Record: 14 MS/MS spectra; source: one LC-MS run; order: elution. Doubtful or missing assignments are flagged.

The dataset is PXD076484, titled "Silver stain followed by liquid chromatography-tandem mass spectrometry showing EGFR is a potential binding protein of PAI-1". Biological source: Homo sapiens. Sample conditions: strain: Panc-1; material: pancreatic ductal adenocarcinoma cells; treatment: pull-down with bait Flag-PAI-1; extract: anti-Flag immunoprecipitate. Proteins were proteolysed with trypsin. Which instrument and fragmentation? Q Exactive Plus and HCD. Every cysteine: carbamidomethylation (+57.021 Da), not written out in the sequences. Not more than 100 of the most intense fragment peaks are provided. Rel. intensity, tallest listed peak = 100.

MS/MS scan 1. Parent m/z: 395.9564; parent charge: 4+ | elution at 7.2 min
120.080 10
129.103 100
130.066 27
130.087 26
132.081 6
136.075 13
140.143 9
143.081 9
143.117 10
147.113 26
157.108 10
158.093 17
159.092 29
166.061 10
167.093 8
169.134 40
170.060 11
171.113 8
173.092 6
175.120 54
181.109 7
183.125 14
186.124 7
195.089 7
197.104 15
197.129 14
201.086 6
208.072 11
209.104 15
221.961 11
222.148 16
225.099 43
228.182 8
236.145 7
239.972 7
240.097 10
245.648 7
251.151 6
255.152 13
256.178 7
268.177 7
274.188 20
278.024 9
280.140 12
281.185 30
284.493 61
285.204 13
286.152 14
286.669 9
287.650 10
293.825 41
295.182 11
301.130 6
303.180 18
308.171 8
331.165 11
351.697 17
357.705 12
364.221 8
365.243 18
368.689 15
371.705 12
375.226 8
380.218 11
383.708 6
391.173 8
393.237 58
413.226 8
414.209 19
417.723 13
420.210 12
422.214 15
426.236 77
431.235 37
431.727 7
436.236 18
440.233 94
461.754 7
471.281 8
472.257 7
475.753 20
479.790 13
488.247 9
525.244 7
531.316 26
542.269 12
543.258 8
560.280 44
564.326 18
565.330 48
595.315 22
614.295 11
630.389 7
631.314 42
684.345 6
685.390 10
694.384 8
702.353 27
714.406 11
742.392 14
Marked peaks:
y1 +R: 175.120
y2 +Q: 303.180
y3 +Q: 431.235
y4 +E: 560.280
y5 +A: 631.314
y6 +A: 702.353
y7(2+) +H: 420.210
b2 +RK: 285.204
b3 +W: 471.281
b3(2+): 236.145
b6 +EAA: 742.392
b6(2+): 371.705
b7(2+) +H: 440.233
b7(3+): 293.825
b8(2+) +A: 475.753
y1-H2O: 157.108
y1-NH3: 158.093
y2-NH3: 286.152
y3-H2O: 413.226
y3-NH3: 414.209
y4-H2O: 542.269
y4-NH3: 543.258
y5-NH3: 614.295
y6-H2O: 684.345
b2-NH3: 268.177
a6: 714.406
int. AAH: 280.140
imm. W: 159.092
Best hit: RKWEAAHAAEQQR (99%)
Backbone bonds with an ion: 9 of 12; Stretches of unproven order: R1-K2, E4-A6

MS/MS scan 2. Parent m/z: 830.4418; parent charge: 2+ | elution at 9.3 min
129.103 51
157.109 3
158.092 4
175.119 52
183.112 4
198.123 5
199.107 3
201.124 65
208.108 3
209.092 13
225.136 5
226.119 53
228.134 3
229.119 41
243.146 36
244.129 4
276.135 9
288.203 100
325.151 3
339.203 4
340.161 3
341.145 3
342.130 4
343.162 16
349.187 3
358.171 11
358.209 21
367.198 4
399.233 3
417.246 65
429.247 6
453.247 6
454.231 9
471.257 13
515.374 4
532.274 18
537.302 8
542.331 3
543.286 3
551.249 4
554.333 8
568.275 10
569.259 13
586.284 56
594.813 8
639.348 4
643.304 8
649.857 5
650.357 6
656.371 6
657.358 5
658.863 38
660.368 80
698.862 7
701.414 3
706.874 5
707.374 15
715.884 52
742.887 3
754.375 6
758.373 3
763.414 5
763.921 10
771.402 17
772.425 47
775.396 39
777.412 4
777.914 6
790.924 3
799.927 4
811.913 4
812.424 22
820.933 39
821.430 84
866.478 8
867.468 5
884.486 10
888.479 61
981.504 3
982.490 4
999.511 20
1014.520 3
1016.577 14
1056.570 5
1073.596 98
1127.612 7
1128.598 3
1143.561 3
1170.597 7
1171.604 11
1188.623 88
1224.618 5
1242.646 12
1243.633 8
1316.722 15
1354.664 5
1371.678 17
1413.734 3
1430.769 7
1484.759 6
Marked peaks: -
Best hit: none found

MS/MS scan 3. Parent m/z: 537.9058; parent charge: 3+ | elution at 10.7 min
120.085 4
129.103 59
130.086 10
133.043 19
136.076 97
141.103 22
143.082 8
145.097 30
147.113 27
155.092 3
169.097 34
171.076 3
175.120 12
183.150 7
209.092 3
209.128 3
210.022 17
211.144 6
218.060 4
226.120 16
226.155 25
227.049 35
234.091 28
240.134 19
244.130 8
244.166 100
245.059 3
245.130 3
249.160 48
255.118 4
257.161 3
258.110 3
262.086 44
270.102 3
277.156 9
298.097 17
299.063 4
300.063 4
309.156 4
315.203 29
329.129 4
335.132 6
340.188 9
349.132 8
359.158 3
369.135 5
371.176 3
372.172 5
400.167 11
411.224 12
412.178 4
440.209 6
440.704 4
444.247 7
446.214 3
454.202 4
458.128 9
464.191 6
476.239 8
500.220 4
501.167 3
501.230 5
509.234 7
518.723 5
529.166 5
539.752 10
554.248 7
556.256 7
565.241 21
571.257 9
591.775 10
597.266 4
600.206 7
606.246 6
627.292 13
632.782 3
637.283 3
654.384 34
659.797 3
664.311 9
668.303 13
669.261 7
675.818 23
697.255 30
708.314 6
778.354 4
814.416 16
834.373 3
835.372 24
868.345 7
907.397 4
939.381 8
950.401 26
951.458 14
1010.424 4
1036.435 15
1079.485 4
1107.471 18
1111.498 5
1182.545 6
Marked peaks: -
Best hit: not identified

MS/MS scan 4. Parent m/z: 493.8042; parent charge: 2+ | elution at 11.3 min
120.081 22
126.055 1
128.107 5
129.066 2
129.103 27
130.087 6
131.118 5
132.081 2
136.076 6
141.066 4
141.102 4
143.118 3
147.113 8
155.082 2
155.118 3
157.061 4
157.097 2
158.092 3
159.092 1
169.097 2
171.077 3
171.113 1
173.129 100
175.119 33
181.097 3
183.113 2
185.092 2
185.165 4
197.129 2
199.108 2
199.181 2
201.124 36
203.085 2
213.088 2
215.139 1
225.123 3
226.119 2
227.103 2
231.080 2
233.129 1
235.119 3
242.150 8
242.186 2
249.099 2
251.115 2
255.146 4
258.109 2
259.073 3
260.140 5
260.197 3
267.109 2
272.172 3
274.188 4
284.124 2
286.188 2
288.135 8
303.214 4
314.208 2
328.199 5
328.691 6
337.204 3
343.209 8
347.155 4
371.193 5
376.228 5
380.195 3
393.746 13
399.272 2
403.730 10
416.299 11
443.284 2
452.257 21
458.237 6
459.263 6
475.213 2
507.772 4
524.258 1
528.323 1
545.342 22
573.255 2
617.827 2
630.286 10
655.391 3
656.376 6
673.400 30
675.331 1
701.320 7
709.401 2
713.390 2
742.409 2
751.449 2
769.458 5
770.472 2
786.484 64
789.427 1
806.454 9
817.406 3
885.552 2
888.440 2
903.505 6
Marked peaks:
y1 +R: 175.119
y2 +K: 303.214
y3 +I: 416.299
y4 +E: 545.342
y5 +Q: 673.400
y5(2+): 337.204
y6 +L: 786.484
y6(2+): 393.746
y7 +V: 885.552
y7(2+): 443.284
b2 +TV: 201.124
b3 +L: 314.208
y1-NH3: 158.092
y2-NH3: 286.188
y3-NH3: 399.272
y5-H2O: 655.391
y5-NH3: 656.376
y5-H2O(2+): 328.199
y5-NH3(2+): 328.691
y6-NH3: 769.458
b2-H2O: 183.113
a2: 173.129
int. LQ: 242.150
int. IK: 242.186
int. QE: 258.109
int. LQE: 371.193
Best hit: TVLQEIKR (99%)
Backbone bonds with an ion: 7 of 7; Stretches of unproven order: none

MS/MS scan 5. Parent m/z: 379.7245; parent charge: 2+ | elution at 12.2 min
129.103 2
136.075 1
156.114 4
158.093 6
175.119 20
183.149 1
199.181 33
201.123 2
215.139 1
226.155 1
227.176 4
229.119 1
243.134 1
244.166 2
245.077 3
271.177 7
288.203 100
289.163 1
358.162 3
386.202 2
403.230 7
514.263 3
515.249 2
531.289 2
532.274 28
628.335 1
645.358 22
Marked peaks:
y6: 532.274
y7 +I: 645.358
b2 +LI: 227.176
y1-H2O: 129.103
y6-H2O: 514.263
y6-NH3: 515.249
y7-NH3: 628.335
a2: 199.181
Best hit: LIPGSSGK (55%); another sequence or form (45%)

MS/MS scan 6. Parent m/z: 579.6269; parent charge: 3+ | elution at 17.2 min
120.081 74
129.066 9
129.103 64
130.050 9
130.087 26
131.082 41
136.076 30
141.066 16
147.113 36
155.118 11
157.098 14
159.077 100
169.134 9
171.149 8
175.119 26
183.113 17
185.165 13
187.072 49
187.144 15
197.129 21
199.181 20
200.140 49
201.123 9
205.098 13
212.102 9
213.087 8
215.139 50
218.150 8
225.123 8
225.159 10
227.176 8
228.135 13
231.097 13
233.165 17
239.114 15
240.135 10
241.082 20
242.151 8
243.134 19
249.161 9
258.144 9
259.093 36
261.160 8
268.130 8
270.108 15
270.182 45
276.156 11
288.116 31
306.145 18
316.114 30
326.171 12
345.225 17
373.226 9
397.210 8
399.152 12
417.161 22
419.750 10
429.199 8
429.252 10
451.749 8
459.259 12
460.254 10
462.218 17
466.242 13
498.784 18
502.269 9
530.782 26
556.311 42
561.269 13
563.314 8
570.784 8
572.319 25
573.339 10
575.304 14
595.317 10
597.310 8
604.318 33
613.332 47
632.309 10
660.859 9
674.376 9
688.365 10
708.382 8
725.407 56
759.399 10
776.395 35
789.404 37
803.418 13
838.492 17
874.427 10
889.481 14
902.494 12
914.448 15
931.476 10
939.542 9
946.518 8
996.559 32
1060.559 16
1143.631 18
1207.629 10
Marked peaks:
y1 +K: 147.113
y2 +A: 218.150
y7: 789.404
y8 +I: 902.494
y8(2+): 451.749
y9(2+) +T: 502.269
y10 +G: 1060.559
y10(2+): 530.782
y11 +F: 1207.629
y11(2+): 604.318
y12(2+) +I: 660.859
b2 +TG: 159.077
b4 +EE: 417.161
y1-H2O: 129.103
y1-NH3: 130.087
y2-H2O: 200.140
y2-NH3: 201.123
y7-CH4SO: 725.407
y8-CH4SO: 838.492
y8-CH4SO(2+): 419.750
y9-CH4SO: 939.542
y10-CH4SO: 996.559
y10-CH4SO(2+): 498.784
y11-CH4SO: 1143.631
y11-CH4SO(2+): 572.319
y11-H2O(2+): 595.317
b2-H2O: 141.066
b3-H2O: 270.108
b4-H2O: 399.152
a2: 131.082
int. FGT: 306.145
int. GEE: 316.114
int. GEEI: 429.199
imm. F: 120.081
Best hit: TGEEIFGTIGM[Oxidation]RPNAK (99%)
Backbone bonds with an ion: 9 of 15; Stretches of unproven order: T1-G2, G10-N14

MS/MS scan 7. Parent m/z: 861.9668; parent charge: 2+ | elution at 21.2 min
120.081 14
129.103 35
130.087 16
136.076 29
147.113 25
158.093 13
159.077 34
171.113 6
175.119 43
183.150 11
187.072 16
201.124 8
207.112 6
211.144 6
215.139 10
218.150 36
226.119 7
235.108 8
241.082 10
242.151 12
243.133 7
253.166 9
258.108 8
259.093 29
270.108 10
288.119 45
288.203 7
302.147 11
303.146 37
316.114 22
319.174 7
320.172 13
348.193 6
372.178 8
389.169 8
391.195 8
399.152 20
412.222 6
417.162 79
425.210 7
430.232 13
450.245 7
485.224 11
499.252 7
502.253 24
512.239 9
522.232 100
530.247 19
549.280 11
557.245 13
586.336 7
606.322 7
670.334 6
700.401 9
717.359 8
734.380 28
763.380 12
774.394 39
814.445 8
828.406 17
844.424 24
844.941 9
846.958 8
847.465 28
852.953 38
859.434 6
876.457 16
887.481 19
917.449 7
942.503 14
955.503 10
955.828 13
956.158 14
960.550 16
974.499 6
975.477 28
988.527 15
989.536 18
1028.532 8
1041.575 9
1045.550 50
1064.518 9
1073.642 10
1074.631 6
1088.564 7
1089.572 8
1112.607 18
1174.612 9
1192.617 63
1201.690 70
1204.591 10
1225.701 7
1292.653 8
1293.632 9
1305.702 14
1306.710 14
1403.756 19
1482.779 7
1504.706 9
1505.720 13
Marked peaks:
y1 +R: 175.119
y3 +SG: 319.174
y6 +SSL: 606.322
y8 +GA: 734.380
y9 +L: 847.465
y10 +L: 960.550
y11 +L: 1073.642
y13 +GA: 1201.690
y15 +SD: 1403.756
b2 +YR: 320.172
b4 +SD: 522.232
b7 +GAL: 763.380
b8 +L: 876.457
b9 +L: 989.536
y1-NH3: 158.093
y3-NH3: 302.147
y8-NH3: 717.359
b2-NH3: 303.146
b8-NH3: 859.434
precursor-H2O(2+): 852.953
int. GAL: 242.151
imm. Y: 136.076
Best hit: YRSDGALLLGASSLSGR (90%)
Backbone bonds with an ion: 9 of 16; Stretches of unproven order: Y1-R2, S3-D4, G5-A6, G10-A11, S12-L14, S15-G16

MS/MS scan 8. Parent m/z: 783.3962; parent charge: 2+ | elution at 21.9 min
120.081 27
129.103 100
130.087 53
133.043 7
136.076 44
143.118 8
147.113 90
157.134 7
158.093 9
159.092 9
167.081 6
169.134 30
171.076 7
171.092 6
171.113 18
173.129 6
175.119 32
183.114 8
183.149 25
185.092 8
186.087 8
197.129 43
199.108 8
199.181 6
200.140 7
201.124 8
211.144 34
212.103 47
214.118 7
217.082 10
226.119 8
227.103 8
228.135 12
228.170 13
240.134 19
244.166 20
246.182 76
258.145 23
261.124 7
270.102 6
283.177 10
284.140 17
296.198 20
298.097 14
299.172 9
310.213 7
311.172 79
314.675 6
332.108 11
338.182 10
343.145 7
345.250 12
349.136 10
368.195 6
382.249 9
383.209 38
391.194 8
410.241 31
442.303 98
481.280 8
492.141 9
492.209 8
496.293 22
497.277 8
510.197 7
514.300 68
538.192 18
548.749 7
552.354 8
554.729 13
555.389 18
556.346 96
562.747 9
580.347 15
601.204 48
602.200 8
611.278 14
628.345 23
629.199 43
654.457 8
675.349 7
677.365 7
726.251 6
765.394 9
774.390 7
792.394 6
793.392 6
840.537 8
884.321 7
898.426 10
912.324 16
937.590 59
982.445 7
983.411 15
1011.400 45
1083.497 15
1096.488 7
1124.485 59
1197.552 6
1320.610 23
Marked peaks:
y1 +K: 147.113
y2 +V: 246.182
y3 +V: 345.250
y4 +P: 442.303
y5 +L: 555.389
y6 +V: 654.457
y7 +W: 840.537
y8 +P: 937.590
b2 +TD: 217.082
b3 +D: 332.108
b4 +C: 492.141
b5 +H: 629.199
b6 +P: 726.251
b7 +W: 912.324
b8 +V: 1011.400
b9 +L: 1124.485
b9(2+): 562.747
b10(2+) +P: 611.278
b11 +V: 1320.610
y1-H2O: 129.103
y1-NH3: 130.087
y2-H2O: 228.170
a5: 601.204
a8: 983.411
a9: 1096.488
precursor-H2O(2+): 774.390
int. PVV: 296.198
int. VLP: 310.213
int. PWV: 383.209
int. PWVL: 496.293
imm. C(cam): 133.043
imm. W: 159.092
Best hit: TDDCHPWVLPVVK (99%)
Backbone bonds with an ion: 11 of 12; Stretches of unproven order: T1-D2

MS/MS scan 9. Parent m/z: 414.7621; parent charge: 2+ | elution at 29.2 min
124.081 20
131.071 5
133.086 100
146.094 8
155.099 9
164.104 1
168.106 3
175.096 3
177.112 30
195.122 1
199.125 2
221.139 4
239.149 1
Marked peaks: -
Best hit: not identified

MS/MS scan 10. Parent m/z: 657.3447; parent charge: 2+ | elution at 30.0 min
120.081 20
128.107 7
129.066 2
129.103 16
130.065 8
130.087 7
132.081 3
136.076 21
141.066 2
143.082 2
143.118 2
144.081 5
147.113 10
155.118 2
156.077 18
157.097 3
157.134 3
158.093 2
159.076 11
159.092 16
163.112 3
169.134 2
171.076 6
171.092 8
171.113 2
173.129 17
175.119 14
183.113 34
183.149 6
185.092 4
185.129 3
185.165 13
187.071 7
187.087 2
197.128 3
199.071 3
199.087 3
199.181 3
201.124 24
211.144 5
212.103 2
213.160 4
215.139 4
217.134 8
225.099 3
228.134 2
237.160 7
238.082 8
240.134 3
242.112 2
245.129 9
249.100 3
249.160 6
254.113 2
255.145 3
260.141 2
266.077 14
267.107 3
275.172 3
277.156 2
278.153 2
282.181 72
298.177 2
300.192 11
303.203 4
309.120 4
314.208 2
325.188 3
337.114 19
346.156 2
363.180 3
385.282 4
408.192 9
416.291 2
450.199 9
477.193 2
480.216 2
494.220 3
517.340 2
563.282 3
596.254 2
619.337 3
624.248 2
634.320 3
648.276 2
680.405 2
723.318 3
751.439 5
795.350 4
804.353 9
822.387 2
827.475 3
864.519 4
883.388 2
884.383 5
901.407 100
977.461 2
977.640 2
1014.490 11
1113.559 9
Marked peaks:
y1 +R: 175.119
y3 +GM: 363.180
y4 +M: 494.220
y6 +FY: 804.353
y7 +P: 901.407
y8 +I: 1014.490
y9 +V: 1113.559
b2 +VT: 201.124
b3 +V: 300.192
y1-NH3: 158.093
y3-NH3: 346.156
y4-NH3: 477.193
y7-NH3: 884.383
b2-H2O: 183.113
b3-H2O: 282.181
a2: 173.129
int. IP-CO: 183.149
int. VI-CO: 185.165
int. IP: 211.144
int. VI: 213.160
int. PF-CO: 217.134
int. PF: 245.129
int. TVI: 314.208
int. PFY: 408.192
int. PFYMG: 596.254
imm. F: 120.081
imm. Y: 136.076
Best hit: VTVIPFYMGMR (99%)
Backbone bonds with an ion: 7 of 10; Stretches of unproven order: V1-T2, F6-Y7, G9-M10

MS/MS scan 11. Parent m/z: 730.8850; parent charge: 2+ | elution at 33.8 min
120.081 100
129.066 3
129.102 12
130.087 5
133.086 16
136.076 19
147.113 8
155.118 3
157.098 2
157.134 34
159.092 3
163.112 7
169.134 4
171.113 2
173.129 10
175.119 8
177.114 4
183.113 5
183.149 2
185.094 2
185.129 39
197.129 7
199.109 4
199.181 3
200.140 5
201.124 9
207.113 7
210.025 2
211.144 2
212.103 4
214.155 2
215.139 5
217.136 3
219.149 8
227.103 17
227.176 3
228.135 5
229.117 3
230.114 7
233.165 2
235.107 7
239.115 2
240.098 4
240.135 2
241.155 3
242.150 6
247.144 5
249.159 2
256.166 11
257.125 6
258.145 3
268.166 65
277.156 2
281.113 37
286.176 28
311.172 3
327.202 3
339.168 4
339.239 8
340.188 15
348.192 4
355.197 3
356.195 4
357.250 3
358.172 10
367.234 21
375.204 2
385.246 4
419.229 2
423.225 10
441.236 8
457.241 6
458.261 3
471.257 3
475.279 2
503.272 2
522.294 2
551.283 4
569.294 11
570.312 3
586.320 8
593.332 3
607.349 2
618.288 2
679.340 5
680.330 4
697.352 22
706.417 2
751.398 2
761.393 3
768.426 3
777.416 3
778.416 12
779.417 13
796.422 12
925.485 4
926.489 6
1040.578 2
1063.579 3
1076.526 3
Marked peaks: -
Best hit: not identified

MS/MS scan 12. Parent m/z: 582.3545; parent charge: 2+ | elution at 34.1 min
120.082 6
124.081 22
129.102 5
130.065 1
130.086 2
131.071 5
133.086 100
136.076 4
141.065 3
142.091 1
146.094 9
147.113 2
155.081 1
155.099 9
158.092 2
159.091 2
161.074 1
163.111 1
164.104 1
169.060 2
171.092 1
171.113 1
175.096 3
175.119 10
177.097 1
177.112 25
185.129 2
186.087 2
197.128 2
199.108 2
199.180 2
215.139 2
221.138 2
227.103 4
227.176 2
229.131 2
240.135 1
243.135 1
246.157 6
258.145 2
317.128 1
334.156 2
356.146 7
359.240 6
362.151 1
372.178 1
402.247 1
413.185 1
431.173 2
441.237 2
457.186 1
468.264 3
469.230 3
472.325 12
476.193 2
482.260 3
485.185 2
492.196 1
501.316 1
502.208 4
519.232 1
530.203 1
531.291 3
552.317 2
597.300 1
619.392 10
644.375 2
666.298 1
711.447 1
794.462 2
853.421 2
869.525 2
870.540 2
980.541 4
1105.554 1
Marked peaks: -
Best hit: no reliable match

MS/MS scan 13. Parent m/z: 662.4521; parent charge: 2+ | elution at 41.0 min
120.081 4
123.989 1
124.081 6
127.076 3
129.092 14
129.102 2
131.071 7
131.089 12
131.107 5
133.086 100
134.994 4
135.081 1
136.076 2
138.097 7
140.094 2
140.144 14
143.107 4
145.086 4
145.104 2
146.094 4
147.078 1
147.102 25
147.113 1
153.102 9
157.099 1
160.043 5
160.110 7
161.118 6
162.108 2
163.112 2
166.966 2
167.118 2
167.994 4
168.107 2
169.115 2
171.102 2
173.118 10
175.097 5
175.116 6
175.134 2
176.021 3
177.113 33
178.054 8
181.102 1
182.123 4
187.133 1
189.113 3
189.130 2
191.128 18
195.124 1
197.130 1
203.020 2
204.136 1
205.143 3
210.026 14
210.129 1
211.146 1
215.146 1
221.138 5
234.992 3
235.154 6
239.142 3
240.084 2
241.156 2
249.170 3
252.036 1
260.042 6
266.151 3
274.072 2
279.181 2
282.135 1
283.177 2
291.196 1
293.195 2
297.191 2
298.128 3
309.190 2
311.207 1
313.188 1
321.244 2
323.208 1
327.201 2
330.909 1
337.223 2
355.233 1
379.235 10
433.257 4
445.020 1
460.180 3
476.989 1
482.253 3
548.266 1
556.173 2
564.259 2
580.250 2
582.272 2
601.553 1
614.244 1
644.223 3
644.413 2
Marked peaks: -
Best hit: no confident match

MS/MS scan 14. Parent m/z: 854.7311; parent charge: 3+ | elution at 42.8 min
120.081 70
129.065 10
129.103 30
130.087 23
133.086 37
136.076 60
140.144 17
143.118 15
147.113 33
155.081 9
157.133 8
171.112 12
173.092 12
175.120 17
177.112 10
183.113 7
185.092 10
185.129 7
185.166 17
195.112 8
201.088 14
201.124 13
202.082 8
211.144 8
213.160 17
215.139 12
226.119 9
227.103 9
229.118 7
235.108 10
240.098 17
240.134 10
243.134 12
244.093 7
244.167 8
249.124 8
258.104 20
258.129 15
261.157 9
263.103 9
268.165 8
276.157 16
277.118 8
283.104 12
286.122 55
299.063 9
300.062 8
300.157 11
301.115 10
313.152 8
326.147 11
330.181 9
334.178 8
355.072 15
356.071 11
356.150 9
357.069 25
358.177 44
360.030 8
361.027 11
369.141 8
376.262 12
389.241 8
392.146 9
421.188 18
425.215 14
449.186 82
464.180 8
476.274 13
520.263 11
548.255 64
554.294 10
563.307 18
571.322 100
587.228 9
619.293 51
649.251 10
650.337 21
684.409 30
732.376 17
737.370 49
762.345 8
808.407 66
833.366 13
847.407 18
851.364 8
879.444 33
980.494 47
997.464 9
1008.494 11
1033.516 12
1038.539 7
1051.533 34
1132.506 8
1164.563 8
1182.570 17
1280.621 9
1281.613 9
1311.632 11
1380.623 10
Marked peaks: -
Best hit: no confident match